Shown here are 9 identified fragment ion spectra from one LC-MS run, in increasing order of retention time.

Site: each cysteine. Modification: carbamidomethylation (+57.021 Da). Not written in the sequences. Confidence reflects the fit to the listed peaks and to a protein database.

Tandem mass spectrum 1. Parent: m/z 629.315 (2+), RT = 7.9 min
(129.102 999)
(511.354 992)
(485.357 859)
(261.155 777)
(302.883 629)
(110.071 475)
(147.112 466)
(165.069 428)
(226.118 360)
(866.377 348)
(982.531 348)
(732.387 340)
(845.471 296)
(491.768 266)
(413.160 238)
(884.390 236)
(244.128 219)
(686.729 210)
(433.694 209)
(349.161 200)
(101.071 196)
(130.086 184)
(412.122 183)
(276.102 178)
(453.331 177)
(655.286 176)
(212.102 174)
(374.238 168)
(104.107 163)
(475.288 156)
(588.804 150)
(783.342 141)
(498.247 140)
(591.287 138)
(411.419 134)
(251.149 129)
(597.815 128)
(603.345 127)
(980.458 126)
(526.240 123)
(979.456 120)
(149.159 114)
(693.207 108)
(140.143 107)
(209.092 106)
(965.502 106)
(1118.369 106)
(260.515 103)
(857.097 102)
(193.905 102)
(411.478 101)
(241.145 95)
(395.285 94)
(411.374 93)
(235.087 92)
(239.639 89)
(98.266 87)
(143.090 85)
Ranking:
#1 M[Oxidation]QHLEQTLNK [confident, 99%]
Mods: oxidation on M1
Measured neutral mass: 1256.615 Da
Labelled peaks:
(129.102 999) [y1-H2O]
(511.354 992) [n/a]
(485.357 859) [n/a]
(261.155 777) [y2]
(302.883 629) [n/a]
(110.071 475) [Imm-H]
(147.112 466) [y1]
(165.069 428) [n/a]
(226.118 360) [n/a]
(866.377 348) [b7-H2O]
(982.531 348) [y8]
(732.387 340) [y6]
(845.471 296) [y7]
(491.768 266) [y8^2]
(413.160 238) [b3]
(884.390 236) [b7]
(244.128 219) [y2-NH3]
(686.729 210) [n/a]
(433.694 209) [b7-H2O^2]
(349.161 200) [b3-CH4SO]
(101.071 196) [Imm-Q]
(130.086 184) [y1-NH3]
(412.122 183) [n/a]
(276.102 178) [b2]
(453.331 177) [n/a]
(655.286 176) [b5]
(212.102 174) [b2-CH4SO]
(374.238 168) [y3]
(104.107 163) [n/a]
(475.288 156) [y4]
(588.804 150) [n/a]
(783.342 141) [b6]
(498.247 140) [a4]
(591.287 138) [b5-CH4SO]
(411.419 134) [n/a]
(251.149 129) [int(HL)]
(597.815 128) [n/a]
(603.345 127) [y5]
(980.458 126) [b8-NH3]
(526.240 123) [b4]
(979.456 120) [b8-H2O]
(149.159 114) [n/a]
(693.207 108) [n/a]
(140.143 107) [n/a]
(209.092 106) [n/a]
(965.502 106) [y8-NH3]
(1118.369 106) [n/a]
(260.515 103) [n/a]
(857.097 102) [n/a]
(193.905 102) [n/a]
(411.478 101) [n/a]
(241.145 95) [n/a]
(395.285 94) [n/a]
(411.374 93) [n/a]
(235.087 92) [n/a]
(239.639 89) [n/a]
(98.266 87) [n/a]
(143.090 85) [n/a]

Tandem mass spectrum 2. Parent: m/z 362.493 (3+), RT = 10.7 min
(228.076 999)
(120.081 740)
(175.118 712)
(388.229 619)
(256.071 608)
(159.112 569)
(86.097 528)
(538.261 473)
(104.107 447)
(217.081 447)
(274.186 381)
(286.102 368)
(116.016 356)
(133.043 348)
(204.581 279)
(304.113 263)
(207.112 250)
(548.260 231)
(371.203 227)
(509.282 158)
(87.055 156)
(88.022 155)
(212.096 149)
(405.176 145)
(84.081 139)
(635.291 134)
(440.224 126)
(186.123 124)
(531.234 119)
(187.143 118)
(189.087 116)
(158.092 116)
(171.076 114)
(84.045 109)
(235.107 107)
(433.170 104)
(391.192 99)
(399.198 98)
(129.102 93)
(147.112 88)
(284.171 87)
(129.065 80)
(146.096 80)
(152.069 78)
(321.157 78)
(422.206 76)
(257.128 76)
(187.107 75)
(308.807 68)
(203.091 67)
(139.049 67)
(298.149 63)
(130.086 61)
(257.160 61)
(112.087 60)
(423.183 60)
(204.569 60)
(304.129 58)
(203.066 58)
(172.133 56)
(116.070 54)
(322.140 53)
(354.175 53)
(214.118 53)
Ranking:
#1 TDSFSCNVR [confident, 99%]
Mods: only the fixed ones
Measured neutral mass: 1084.457 Da
Labelled peaks:
(228.076 999) [n/a]
(120.081 740) [Imm-F]
(175.118 712) [y1]
(388.229 619) [y3]
(256.071 608) [n/a]
(159.112 569) [n/a]
(86.097 528) [n/a]
(538.261 473) [n/a]
(104.107 447) [n/a]
(217.081 447) [b2]
(274.186 381) [y2]
(286.102 368) [b3-H2O]
(116.016 356) [n/a]
(133.043 348) [Imm-C(cam)]
(204.581 279) [n/a]
(304.113 263) [b3]
(207.112 250) [n/a]
(548.260 231) [y4]
(371.203 227) [y3-NH3]
(509.282 158) [n/a]
(87.055 156) [Imm-N]
(88.022 155) [n/a]
(212.096 149) [n/a]
(405.176 145) [n/a]
(84.081 139) [n/a]
(635.291 134) [y5]
(440.224 126) [n/a]
(186.123 124) [n/a]
(531.234 119) [y4-NH3]
(187.143 118) [n/a]
(189.087 116) [a2]
(158.092 116) [y1-NH3]
(171.076 114) [n/a]
(84.045 109) [n/a]
(235.107 107) [n/a]
(433.170 104) [b4-H2O]
(391.192 99) [n/a]
(399.198 98) [n/a]
(129.102 93) [n/a]
(147.112 88) [n/a]
(284.171 87) [n/a]
(129.065 80) [n/a]
(146.096 80) [n/a]
(152.069 78) [n/a]
(321.157 78) [n/a]
(422.206 76) [n/a]
(257.128 76) [n/a]
(187.107 75) [n/a]
(308.807 68) [n/a]
(203.091 67) [n/a]
(139.049 67) [n/a]
(298.149 63) [n/a]
(130.086 61) [n/a]
(257.160 61) [y2-NH3]
(112.087 60) [Imm-R-NH3]
(423.183 60) [n/a]
(204.569 60) [n/a]
(304.129 58) [int(SFS-H2O)]
(203.066 58) [n/a]
(172.133 56) [n/a]
(116.070 54) [n/a]
(322.140 53) [int(SFS)]
(354.175 53) [n/a]
(214.118 53) [n/a]

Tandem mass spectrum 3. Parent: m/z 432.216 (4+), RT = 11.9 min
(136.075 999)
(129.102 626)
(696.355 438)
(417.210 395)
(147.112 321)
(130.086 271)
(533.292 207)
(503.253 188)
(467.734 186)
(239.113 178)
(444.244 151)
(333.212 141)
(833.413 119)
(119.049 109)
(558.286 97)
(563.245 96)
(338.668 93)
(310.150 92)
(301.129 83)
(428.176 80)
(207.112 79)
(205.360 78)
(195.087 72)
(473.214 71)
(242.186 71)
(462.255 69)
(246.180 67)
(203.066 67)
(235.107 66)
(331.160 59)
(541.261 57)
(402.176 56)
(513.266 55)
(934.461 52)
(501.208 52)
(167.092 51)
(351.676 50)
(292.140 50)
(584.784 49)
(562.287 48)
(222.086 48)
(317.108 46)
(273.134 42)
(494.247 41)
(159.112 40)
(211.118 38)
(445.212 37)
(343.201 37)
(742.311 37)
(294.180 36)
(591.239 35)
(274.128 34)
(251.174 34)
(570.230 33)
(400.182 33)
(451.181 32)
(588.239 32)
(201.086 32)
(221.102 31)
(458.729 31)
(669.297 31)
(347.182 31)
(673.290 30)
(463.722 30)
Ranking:
#1 LKSDNYATHYAESVK [confident, 99%]
Mods: none
Measured neutral mass: 1724.835 Da
Labelled peaks:
(136.075 999) [Imm-Y]
(129.102 626) [y1-H2O]
(696.355 438) [y6]
(417.210 395) [y7^2]
(147.112 321) [y1]
(130.086 271) [y1-NH3]
(533.292 207) [y5]
(503.253 188) [y9^2]
(467.734 186) [y8^2]
(239.113 178) [int(TH)]
(444.244 151) [b4]
(333.212 141) [y3]
(833.413 119) [y7]
(119.049 109) [n/a]
(558.286 97) [b5]
(563.245 96) [n/a]
(338.668 93) [n/a]
(310.150 92) [int(ATH)]
(301.129 83) [int(HY)]
(428.176 80) [n/a]
(207.112 79) [int(YA-CO)]
(205.360 78) [n/a]
(195.087 72) [n/a]
(473.214 71) [int(YATH)]
(242.186 71) [b2]
(462.255 69) [y4]
(246.180 67) [y2]
(203.066 67) [int(SD)]
(235.107 66) [int(YA)]
(331.160 59) [int(KSD)]
(541.261 57) [b5-NH3]
(402.176 56) [int(THY)]
(513.266 55) [n/a]
(934.461 52) [y8]
(501.208 52) [int(HYAE)]
(167.092 51) [n/a]
(351.676 50) [n/a]
(292.140 50) [int(ATH-H2O)]
(584.784 49) [y10^2]
(562.287 48) [n/a]
(222.086 48) [n/a]
(317.108 46) [int(SDN)]
(273.134 42) [int(HY-CO)]
(494.247 41) [y9-H2O^2]
(159.112 40) [n/a]
(211.118 38) [int(TH-CO)]
(445.212 37) [n/a]
(343.201 37) [n/a]
(742.311 37) [n/a]
(294.180 36) [n/a]
(591.239 35) [n/a]
(274.128 34) [n/a]
(251.174 34) [n/a]
(570.230 33) [n/a]
(400.182 33) [n/a]
(451.181 32) [int(YAES)]
(588.239 32) [n/a]
(201.086 32) [int(AE)]
(221.102 31) [int(TH-H2O)]
(458.729 31) [y8-H2O^2]
(669.297 31) [n/a]
(347.182 31) [n/a]
(673.290 30) [n/a]
(463.722 30) [n/a]

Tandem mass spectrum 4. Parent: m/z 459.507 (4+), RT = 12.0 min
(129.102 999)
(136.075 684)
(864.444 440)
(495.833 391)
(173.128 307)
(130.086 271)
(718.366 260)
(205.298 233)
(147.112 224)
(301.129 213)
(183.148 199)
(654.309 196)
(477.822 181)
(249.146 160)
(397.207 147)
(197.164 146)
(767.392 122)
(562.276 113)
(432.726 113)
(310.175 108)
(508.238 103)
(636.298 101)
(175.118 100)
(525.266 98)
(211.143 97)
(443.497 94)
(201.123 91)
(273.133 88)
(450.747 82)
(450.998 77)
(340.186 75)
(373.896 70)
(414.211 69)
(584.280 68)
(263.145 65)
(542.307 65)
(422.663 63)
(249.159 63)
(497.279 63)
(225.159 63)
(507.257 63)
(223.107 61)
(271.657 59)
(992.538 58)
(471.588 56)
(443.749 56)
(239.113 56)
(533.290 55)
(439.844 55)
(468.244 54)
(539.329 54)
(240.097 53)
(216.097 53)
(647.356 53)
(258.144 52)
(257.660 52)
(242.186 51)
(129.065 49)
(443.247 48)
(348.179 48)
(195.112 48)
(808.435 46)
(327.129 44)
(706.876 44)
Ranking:
#1 KIYHTSIKPLEQSYK [confident, 99%]
Mods: none
Measured neutral mass: 1833.999 Da
Labelled peaks:
(129.102 999) [y1-H2O]
(136.075 684) [Imm-Y]
(864.444 440) [y7]
(495.833 391) [n/a]
(173.128 307) [n/a]
(130.086 271) [y1-NH3]
(718.366 260) [n/a]
(205.298 233) [n/a]
(147.112 224) [y1]
(301.129 213) [n/a]
(183.148 199) [n/a]
(654.309 196) [y5]
(477.822 181) [n/a]
(249.146 160) [n/a]
(397.207 147) [y3]
(197.164 146) [n/a]
(767.392 122) [y6]
(562.276 113) [n/a]
(432.726 113) [y7^2]
(310.175 108) [y2]
(508.238 103) [y4-NH3]
(636.298 101) [y5-H2O]
(175.118 100) [n/a]
(525.266 98) [y4]
(211.143 97) [n/a]
(443.497 94) [n/a]
(201.123 91) [n/a]
(273.133 88) [n/a]
(450.747 82) [n/a]
(450.998 77) [n/a]
(340.186 75) [int(PLE)]
(373.896 70) [n/a]
(414.211 69) [int(IYH)]
(584.280 68) [n/a]
(263.145 65) [b4-NH3^2]
(542.307 65) [b4]
(422.663 63) [n/a]
(249.159 63) [n/a]
(497.279 63) [n/a]
(225.159 63) [b2-NH3]
(507.257 63) [y4-H2O]
(223.107 61) [n/a]
(271.657 59) [b4^2]
(992.538 58) [y8]
(471.588 56) [n/a]
(443.749 56) [n/a]
(239.113 56) [n/a]
(533.290 55) [n/a]
(439.844 55) [n/a]
(468.244 54) [int(PLEQ)]
(539.329 54) [n/a]
(240.097 53) [n/a]
(216.097 53) [n/a]
(647.356 53) [y11^2]
(258.144 52) [n/a]
(257.660 52) [n/a]
(242.186 51) [b2]
(129.065 49) [n/a]
(443.247 48) [n/a]
(348.179 48) [n/a]
(195.112 48) [n/a]
(808.435 46) [n/a]
(327.129 44) [n/a]
(706.876 44) [y12-H2O^2]

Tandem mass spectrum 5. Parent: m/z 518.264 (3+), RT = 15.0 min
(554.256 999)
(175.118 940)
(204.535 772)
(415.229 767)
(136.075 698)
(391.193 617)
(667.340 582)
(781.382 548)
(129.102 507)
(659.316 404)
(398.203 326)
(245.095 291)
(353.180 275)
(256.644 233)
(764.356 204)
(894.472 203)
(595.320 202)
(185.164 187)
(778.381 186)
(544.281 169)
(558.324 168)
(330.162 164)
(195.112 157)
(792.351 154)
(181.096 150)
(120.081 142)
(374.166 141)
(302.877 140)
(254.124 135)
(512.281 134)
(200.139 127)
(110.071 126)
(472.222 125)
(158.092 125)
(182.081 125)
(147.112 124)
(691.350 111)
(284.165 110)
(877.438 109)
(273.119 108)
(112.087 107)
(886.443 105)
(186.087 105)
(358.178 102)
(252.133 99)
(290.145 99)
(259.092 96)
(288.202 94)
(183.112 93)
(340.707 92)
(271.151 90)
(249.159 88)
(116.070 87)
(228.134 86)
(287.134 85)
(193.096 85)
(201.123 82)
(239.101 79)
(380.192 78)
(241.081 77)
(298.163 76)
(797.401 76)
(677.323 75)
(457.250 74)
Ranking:
#1 KTGQPM[Oxidation]INLYTDR [confident, 99%]
Mods: oxidation on M6
Measured neutral mass: 1551.770 Da
Labelled peaks:
(554.256 999) [y4]
(175.118 940) [y1]
(204.535 772) [n/a]
(415.229 767) [b4]
(136.075 698) [Imm-Y]
(391.193 617) [y3]
(667.340 582) [y5]
(781.382 548) [y6]
(129.102 507) [n/a]
(659.316 404) [b6]
(398.203 326) [b4-NH3]
(245.095 291) [int(PM[Oxidation])]
(353.180 275) [n/a]
(256.644 233) [b5^2]
(764.356 204) [y6-NH3]
(894.472 203) [y7]
(595.320 202) [b6-CH4SO]
(185.164 187) [n/a]
(778.381 186) [n/a]
(544.281 169) [n/a]
(558.324 168) [n/a]
(330.162 164) [b6^2]
(195.112 157) [n/a]
(792.351 154) [n/a]
(181.096 150) [n/a]
(120.081 142) [n/a]
(374.166 141) [y3-NH3]
(302.877 140) [n/a]
(254.124 135) [n/a]
(512.281 134) [b5]
(200.139 127) [int(IN-CO)]
(110.071 126) [n/a]
(472.222 125) [int(PM[Oxidation]IN)]
(158.092 125) [y1-NH3]
(182.081 125) [n/a]
(147.112 124) [n/a]
(691.350 111) [n/a]
(284.165 110) [n/a]
(877.438 109) [y7-NH3]
(273.119 108) [y2-NH3]
(112.087 107) [Imm-R-NH3]
(886.443 105) [b8]
(186.087 105) [int(GQ)]
(358.178 102) [int(PM[Oxidation]I)]
(252.133 99) [n/a]
(290.145 99) [y2]
(259.092 96) [n/a]
(288.202 94) [n/a]
(183.112 93) [n/a]
(340.707 92) [n/a]
(271.151 90) [n/a]
(249.159 88) [n/a]
(116.070 87) [n/a]
(228.134 86) [int(IN)]
(287.134 85) [int(TGQ)]
(193.096 85) [n/a]
(201.123 82) [n/a]
(239.101 79) [n/a]
(380.192 78) [n/a]
(241.081 77) [n/a]
(298.163 76) [n/a]
(797.401 76) [n/a]
(677.323 75) [n/a]
(457.250 74) [n/a]

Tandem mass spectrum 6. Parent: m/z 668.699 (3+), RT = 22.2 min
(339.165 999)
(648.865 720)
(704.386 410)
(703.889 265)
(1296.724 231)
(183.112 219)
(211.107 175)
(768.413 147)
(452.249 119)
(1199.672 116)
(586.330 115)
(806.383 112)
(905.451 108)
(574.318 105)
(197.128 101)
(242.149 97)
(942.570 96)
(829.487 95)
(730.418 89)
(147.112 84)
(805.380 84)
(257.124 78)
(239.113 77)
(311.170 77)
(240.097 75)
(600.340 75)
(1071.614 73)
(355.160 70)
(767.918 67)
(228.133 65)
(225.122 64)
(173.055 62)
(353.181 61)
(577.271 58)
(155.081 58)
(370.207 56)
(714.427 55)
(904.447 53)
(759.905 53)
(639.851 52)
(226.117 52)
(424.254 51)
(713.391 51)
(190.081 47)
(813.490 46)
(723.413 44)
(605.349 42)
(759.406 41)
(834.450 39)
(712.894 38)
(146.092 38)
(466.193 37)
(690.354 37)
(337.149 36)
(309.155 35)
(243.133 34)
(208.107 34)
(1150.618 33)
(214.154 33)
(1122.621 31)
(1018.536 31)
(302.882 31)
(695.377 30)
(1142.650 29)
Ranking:
#1 [Gln->pyro-Glu]-QVQLQQPGAELVRPGSSVK [confident, 99%]
Mods: cyclisation to pyroglutamate on the N-terminus
Measured neutral mass: 2003.075 Da
Labelled peaks:
(339.165 999) [b3]
(648.865 720) [y13^2]
(704.386 410) [y14-NH3^2]
(703.889 265) [y14-H2O^2]
(1296.724 231) [y13]
(183.112 219) [a2]
(211.107 175) [b2]
(768.413 147) [y15-NH3^2]
(452.249 119) [b4]
(1199.672 116) [y12]
(586.330 115) [n/a]
(806.383 112) [n/a]
(905.451 108) [n/a]
(574.318 105) [y6]
(197.128 101) [n/a]
(242.149 97) [int(QL)]
(942.570 96) [y9]
(829.487 95) [y8]
(730.418 89) [y7]
(147.112 84) [y1]
(805.380 84) [n/a]
(257.124 78) [int(QQ)]
(239.113 77) [n/a]
(311.170 77) [a3]
(240.097 75) [n/a]
(600.340 75) [y12^2]
(1071.614 73) [y10]
(355.160 70) [int(PGAE)]
(767.918 67) [y15-H2O^2]
(228.133 65) [int(VQ)]
(225.122 64) [int(EL-H2O)]
(173.055 62) [n/a]
(353.181 61) [n/a]
(577.271 58) [n/a]
(155.081 58) [int(PG)]
(370.207 56) [int(QLQ)]
(714.427 55) [n/a]
(904.447 53) [n/a]
(759.905 53) [n/a]
(639.851 52) [n/a]
(226.117 52) [int(QP)]
(424.254 51) [a4]
(713.391 51) [y7-NH3]
(190.081 47) [n/a]
(813.490 46) [n/a]
(723.413 44) [n/a]
(605.349 42) [n/a]
(759.406 41) [n/a]
(834.450 39) [n/a]
(712.894 38) [y14^2]
(146.092 38) [n/a]
(466.193 37) [n/a]
(690.354 37) [b6-H2O]
(337.149 36) [n/a]
(309.155 35) [n/a]
(243.133 34) [int(EL)]
(208.107 34) [n/a]
(1150.618 33) [n/a]
(214.154 33) [int(QL-CO)]
(1122.621 31) [n/a]
(1018.536 31) [n/a]
(302.882 31) [n/a]
(695.377 30) [n/a]
(1142.650 29) [y11]

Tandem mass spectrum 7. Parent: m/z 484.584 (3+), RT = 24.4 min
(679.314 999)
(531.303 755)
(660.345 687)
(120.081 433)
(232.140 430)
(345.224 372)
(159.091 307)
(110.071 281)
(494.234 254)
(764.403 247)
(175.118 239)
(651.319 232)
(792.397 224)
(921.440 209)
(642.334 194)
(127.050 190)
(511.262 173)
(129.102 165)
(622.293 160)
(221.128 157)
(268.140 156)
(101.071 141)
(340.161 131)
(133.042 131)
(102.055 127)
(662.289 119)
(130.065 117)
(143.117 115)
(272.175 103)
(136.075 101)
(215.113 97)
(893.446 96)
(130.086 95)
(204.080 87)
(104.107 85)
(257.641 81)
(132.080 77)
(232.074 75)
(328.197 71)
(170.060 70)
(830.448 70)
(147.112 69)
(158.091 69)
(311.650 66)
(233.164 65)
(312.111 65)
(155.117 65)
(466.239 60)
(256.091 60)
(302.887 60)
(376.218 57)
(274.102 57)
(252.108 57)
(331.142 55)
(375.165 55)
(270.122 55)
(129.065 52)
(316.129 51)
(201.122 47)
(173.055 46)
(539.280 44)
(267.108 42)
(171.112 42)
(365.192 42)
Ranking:
#1 [Gln->pyro-Glu]-QRPEQGLEWIGR [confident, 99%]
Mods: cyclisation to pyroglutamate on the N-terminus
Measured neutral mass: 1450.730 Da
Labelled peaks:
(679.314 999) [b6]
(531.303 755) [y4]
(660.345 687) [y5]
(120.081 433) [n/a]
(232.140 430) [y2]
(345.224 372) [y3]
(159.091 307) [Imm-W]
(110.071 281) [n/a]
(494.234 254) [b4]
(764.403 247) [a7]
(175.118 239) [y1]
(651.319 232) [a6]
(792.397 224) [b7]
(921.440 209) [b8]
(642.334 194) [y5-H2O]
(127.050 190) [n/a]
(511.262 173) [int(RPEQ)]
(129.102 165) [n/a]
(622.293 160) [b5]
(221.128 157) [n/a]
(268.140 156) [b2]
(101.071 141) [Imm-Q]
(340.161 131) [b6^2]
(133.042 131) [n/a]
(102.055 127) [Imm-E]
(662.289 119) [b6-NH3]
(130.065 117) [n/a]
(143.117 115) [int(GL-CO)]
(272.175 103) [n/a]
(136.075 101) [n/a]
(215.113 97) [y2-NH3]
(893.446 96) [a8]
(130.086 95) [n/a]
(204.080 87) [n/a]
(104.107 85) [n/a]
(257.641 81) [y4-NH3^2]
(132.080 77) [n/a]
(232.074 75) [n/a]
(328.197 71) [y3-NH3]
(170.060 70) [n/a]
(830.448 70) [y7]
(147.112 69) [n/a]
(158.091 69) [y1-NH3]
(311.650 66) [b5^2]
(233.164 65) [n/a]
(312.111 65) [n/a]
(155.117 65) [n/a]
(466.239 60) [a4]
(256.091 60) [n/a]
(302.887 60) [n/a]
(376.218 57) [n/a]
(274.102 57) [n/a]
(252.108 57) [n/a]
(331.142 55) [n/a]
(375.165 55) [n/a]
(270.122 55) [n/a]
(129.065 52) [n/a]
(316.129 51) [int(EW)]
(201.122 47) [n/a]
(173.055 46) [n/a]
(539.280 44) [n/a]
(267.108 42) [n/a]
(171.112 42) [int(GL)]
(365.192 42) [b3]

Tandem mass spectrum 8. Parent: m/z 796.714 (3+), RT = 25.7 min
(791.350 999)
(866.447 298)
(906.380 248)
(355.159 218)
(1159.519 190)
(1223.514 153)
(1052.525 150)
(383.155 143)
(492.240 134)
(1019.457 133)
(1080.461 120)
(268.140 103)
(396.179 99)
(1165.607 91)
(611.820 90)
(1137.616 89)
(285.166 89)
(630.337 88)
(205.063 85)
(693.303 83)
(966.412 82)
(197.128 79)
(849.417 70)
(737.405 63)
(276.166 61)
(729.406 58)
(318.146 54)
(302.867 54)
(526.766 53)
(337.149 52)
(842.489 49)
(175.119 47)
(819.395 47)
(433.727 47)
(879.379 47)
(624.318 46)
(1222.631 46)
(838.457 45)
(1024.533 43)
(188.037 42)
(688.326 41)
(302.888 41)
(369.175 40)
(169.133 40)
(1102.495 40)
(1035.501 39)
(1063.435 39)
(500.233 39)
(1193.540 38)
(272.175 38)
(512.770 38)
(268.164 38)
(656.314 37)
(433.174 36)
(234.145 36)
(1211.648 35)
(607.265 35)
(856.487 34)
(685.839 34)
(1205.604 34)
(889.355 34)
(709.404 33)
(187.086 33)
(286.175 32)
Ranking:
#1 QRPGQGLEWIGM[Oxidation]IDPSDSETR [confident, 99%]
Mods: oxidation on M12
Measured neutral mass: 2387.120 Da
Labelled peaks:
(791.350 999) [y7]
(866.447 298) [b8]
(906.380 248) [y8]
(355.159 218) [n/a]
(1159.519 190) [y11-CH4SO]
(1223.514 153) [y11]
(1052.525 150) [b9]
(383.155 143) [n/a]
(492.240 134) [y4]
(1019.457 133) [y9]
(1080.461 120) [n/a]
(268.140 103) [b2-NH3]
(396.179 99) [y7^2]
(1165.607 91) [b10]
(611.820 90) [b11^2]
(1137.616 89) [a10]
(285.166 89) [b2]
(630.337 88) [n/a]
(205.063 85) [int(GM[Oxidation])]
(693.303 83) [n/a]
(966.412 82) [n/a]
(197.128 79) [n/a]
(849.417 70) [b8-NH3]
(737.405 63) [b7]
(276.166 61) [y2]
(729.406 58) [n/a]
(318.146 54) [int(IGM[Oxidation])]
(302.867 54) [n/a]
(526.766 53) [b9^2]
(337.149 52) [n/a]
(842.489 49) [n/a]
(175.119 47) [y1]
(819.395 47) [n/a]
(433.727 47) [b8^2]
(879.379 47) [n/a]
(624.318 46) [b6]
(1222.631 46) [b11]
(838.457 45) [n/a]
(1024.533 43) [a9]
(188.037 42) [n/a]
(688.326 41) [n/a]
(302.888 41) [n/a]
(369.175 40) [n/a]
(169.133 40) [n/a]
(1102.495 40) [y10-CH4SO]
(1035.501 39) [b9-NH3]
(1063.435 39) [n/a]
(500.233 39) [n/a]
(1193.540 38) [n/a]
(272.175 38) [n/a]
(512.770 38) [n/a]
(268.164 38) [n/a]
(656.314 37) [n/a]
(433.174 36) [int(GM[Oxidation]ID)]
(234.145 36) [n/a]
(1211.648 35) [n/a]
(607.265 35) [y5]
(856.487 34) [n/a]
(685.839 34) [n/a]
(1205.604 34) [b11-NH3]
(889.355 34) [y8-NH3]
(709.404 33) [a7]
(187.086 33) [n/a]
(286.175 32) [n/a]

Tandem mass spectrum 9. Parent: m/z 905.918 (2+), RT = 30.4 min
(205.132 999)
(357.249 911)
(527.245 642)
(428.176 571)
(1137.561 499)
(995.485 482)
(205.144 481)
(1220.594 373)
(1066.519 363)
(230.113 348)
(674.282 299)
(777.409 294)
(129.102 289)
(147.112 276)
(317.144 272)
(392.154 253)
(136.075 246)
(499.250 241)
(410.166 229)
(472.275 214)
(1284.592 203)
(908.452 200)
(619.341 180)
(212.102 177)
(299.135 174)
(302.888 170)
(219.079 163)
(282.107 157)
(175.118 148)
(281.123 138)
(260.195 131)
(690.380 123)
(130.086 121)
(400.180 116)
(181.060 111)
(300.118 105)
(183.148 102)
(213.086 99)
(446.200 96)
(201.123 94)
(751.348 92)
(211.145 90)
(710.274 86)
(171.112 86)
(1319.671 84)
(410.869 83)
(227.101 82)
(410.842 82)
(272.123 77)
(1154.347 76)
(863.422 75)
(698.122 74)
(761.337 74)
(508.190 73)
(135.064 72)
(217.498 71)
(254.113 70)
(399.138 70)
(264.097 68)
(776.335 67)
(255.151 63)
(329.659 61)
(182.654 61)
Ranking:
#1 [Gln->pyro-Glu]-QSTQVM[Oxidation]AASMSAFDPLK [confident, 99%]
Mods: cyclisation to pyroglutamate on the N-terminus and oxidation on M6
Measured neutral mass: 1809.821 Da
Labelled peaks:
(205.132 999) [n/a]
(357.249 911) [y3]
(527.245 642) [b5]
(428.176 571) [b4]
(1137.561 499) [y11]
(995.485 482) [y9]
(205.144 481) [n/a]
(1220.594 373) [y12-CH4SO]
(1066.519 363) [y10]
(230.113 348) [int(TQ)]
(674.282 299) [b6]
(777.409 294) [y7]
(129.102 289) [y1-H2O]
(147.112 276) [y1]
(317.144 272) [int(STQ)]
(392.154 253) [n/a]
(136.075 246) [n/a]
(499.250 241) [a5]
(410.166 229) [b4-H2O]
(472.275 214) [y4]
(1284.592 203) [y12]
(908.452 200) [y8]
(619.341 180) [y5]
(212.102 177) [int(TQ-H2O)]
(299.135 174) [int(STQ-H2O)]
(302.888 170) [n/a]
(219.079 163) [int(M[Oxidation]A)]
(282.107 157) [b3-H2O]
(175.118 148) [n/a]
(281.123 138) [n/a]
(260.195 131) [y2]
(690.380 123) [y6]
(130.086 121) [y1-NH3]
(400.180 116) [a4]
(181.060 111) [b2-H2O]
(300.118 105) [b3]
(183.148 102) [int(PL-CO)]
(213.086 99) [int(DP)]
(446.200 96) [n/a]
(201.123 94) [n/a]
(751.348 92) [n/a]
(211.145 90) [int(PL)]
(710.274 86) [n/a]
(171.112 86) [n/a]
(1319.671 84) [y13-CH4SO]
(410.869 83) [n/a]
(227.101 82) [n/a]
(410.842 82) [n/a]
(272.123 77) [a3]
(1154.347 76) [n/a]
(863.422 75) [n/a]
(698.122 74) [n/a]
(761.337 74) [n/a]
(508.190 73) [n/a]
(135.064 72) [n/a]
(217.498 71) [n/a]
(254.113 70) [n/a]
(399.138 70) [n/a]
(264.097 68) [n/a]
(776.335 67) [n/a]
(255.151 63) [n/a]
(329.659 61) [n/a]
(182.654 61) [n/a]

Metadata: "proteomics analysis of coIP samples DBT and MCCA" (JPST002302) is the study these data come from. Biological source: Mus musculus. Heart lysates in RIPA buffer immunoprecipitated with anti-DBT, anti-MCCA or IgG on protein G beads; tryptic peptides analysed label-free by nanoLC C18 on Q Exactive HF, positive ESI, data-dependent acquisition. Recorded for this sample: genotype: wild type; treatment: IgG control pull-down. Proteolysis was carried out with trypsin. The technique used to fragment the peptides was HCD.